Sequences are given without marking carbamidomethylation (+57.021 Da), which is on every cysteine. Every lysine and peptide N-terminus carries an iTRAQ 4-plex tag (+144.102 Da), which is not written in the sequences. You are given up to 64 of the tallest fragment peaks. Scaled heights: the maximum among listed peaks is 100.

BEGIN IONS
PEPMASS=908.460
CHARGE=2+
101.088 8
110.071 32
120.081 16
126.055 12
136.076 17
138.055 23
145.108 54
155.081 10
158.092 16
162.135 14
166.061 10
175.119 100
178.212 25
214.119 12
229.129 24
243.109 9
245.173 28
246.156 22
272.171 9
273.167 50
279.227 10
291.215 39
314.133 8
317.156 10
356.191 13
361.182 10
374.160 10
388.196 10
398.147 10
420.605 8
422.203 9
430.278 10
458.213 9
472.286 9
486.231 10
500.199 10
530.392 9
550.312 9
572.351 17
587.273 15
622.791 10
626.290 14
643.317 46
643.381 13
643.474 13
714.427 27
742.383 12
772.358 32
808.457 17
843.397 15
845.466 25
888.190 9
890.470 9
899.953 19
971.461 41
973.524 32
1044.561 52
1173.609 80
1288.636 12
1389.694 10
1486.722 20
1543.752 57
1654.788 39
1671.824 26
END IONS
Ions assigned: {"145.11": "tag ion", "155.08": "int GP", "158.09": "y1-NH3", "175.12": "y1", "214.12": "int AAA", "229.13": "y2-NH3", "245.17": "a1", "246.16": "y2", "273.17": "b1", "314.13": "int PTD", "430.28": "y4", "572.35": "y6", "626.29": "b5-NH3", "643.32": "b5", "643.38": "y7", "714.43": "y8", "772.36": "b6", "843.40": "b7", "845.47": "y9", "899.95": "prec-NH3++", "971.46": "b8", "973.52": "y10", "1044.56": "y11", "1173.61": "y12", "1288.64": "y13", "1486.72": "y15", "1543.75": "y16"}
Putative IDs:
* QGPTDEAQMAAAAALAR, probability 0.99
Molecular formula: C72[13C]3H126N23[15N]O26S; Organism: Mus musculus; Neutral mass: 1814.905 Da

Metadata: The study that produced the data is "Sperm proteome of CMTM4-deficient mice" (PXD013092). In terms of species, the sample is from Mus musculus. enzyme=trypsin. Analysis was carried out on Q Exactive.